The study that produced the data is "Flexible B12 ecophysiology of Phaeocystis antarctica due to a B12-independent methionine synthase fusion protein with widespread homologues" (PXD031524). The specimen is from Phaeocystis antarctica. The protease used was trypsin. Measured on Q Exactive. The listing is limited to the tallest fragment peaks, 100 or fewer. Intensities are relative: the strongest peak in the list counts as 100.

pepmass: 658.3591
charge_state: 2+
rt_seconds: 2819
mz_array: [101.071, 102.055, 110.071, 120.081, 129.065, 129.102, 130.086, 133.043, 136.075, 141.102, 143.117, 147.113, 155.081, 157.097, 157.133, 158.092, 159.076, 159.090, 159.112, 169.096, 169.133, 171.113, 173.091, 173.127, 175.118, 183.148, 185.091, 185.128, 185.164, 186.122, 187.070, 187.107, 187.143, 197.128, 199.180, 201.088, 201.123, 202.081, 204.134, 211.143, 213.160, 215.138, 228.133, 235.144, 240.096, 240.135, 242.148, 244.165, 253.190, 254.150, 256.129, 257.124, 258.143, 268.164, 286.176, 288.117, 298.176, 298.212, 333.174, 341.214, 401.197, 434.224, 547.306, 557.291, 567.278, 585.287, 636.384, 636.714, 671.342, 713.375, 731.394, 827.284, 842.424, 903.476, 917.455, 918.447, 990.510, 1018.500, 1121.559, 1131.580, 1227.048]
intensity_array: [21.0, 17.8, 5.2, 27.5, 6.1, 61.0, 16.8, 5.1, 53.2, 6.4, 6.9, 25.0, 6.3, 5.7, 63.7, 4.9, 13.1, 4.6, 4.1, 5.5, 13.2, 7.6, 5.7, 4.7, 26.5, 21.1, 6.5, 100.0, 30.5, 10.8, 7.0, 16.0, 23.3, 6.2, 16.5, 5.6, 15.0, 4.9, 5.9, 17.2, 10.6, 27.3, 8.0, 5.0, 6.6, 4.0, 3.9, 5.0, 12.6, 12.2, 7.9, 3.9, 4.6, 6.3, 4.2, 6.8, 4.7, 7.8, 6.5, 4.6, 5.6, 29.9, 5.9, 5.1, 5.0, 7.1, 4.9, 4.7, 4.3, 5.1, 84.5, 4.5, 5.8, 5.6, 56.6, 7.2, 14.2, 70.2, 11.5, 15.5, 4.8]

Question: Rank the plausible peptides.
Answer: IAITGEPSITGEK, 0.99

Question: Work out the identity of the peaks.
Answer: 102.06 (imm. E), 129.10 (y1-H2O), 130.09 (y1-NH3), 147.11 (y1), 157.10 (internal-PS-CO), 157.13 (a2), 159.08 (internal-TG), 173.13 (internal-SI-CO), 185.09 (internal-PS), 185.13 (b2), 187.07 (internal-GE), 187.14 (internal-IT-CO), 197.13 (internal-IT-H2O), 201.12 (internal-SI), 215.14 (internal-IT), 258.14 (y2-H2O), 268.16 (internal-AIT-H2O), 286.18 (internal-AIT), 288.12 (internal-TGE), 298.18 (internal-PSI), 298.21 (b3), 333.17 (y3), 434.22 (y4), 547.31 (y5), 557.29 (y11-H2O++), 585.29 (internal-PSITGE), 713.38 (y7-H2O), 731.39 (y7), 842.42 (y8-H2O), 917.46 (y9), 1018.50 (y10), 1131.58 (y11)

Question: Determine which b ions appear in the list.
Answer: b2 and b3.

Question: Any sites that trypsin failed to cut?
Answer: There are none.